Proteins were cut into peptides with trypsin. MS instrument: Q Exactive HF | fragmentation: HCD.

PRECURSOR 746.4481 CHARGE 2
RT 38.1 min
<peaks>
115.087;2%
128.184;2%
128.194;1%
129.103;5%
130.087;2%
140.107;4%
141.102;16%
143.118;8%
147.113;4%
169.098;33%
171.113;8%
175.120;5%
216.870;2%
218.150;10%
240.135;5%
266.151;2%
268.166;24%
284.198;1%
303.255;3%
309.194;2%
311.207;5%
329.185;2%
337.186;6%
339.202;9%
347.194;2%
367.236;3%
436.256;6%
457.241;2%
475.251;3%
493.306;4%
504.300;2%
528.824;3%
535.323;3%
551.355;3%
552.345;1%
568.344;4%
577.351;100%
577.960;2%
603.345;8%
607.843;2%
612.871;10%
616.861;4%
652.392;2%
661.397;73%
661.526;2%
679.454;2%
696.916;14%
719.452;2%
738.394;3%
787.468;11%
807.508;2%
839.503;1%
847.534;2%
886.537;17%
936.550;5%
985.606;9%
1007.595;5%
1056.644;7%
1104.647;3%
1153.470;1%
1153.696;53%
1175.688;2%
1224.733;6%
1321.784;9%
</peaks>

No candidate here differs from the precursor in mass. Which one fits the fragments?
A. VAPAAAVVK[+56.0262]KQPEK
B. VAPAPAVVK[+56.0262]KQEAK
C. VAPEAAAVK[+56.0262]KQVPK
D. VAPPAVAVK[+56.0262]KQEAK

B (VAPAPAVVK[+56.0262]KQEAK). Count the b and y ions that match: 11 for A, 22 for B, 8 for C and 18 for D.

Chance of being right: 90%
Matched peaks: 129.103 = y1-18, 130.087 = y1-17, 141.102 = int(AP-28), 143.118 = a2, 147.113 = y1, 169.098 = int(AP), 171.113 = b2, 218.150 = y2, 240.135 = int(APA), 266.151 = int(PAP), 268.166 = b3, 284.198 = int(VK[+56.0262]), 311.207 = a4, 329.185 = y3-18, 337.186 = int(APAP), 339.202 = b4, 347.194 = y3, 367.236 = int(PAVV), 436.256 = b5, 457.241 = y4-18, 475.251 = y4, 493.306 = y8^2, 528.824 = y9^2, 535.323 = int(PAPAVV), 551.355 = int(PAVVK[+56.0262]), 568.344 = y10-18^2, 577.351 = y10^2, 603.345 = y5, 612.871 = y11^2, 652.392 = y12-18^2, 661.397 = y12^2, 679.454 = int(PAVVK[+56.0262]K), 696.916 = y13^2, 787.468 = y6, 886.537 = y7, 985.606 = y8, 1056.644 = y9, 1153.696 = y10, 1224.733 = y11, 1321.784 = y12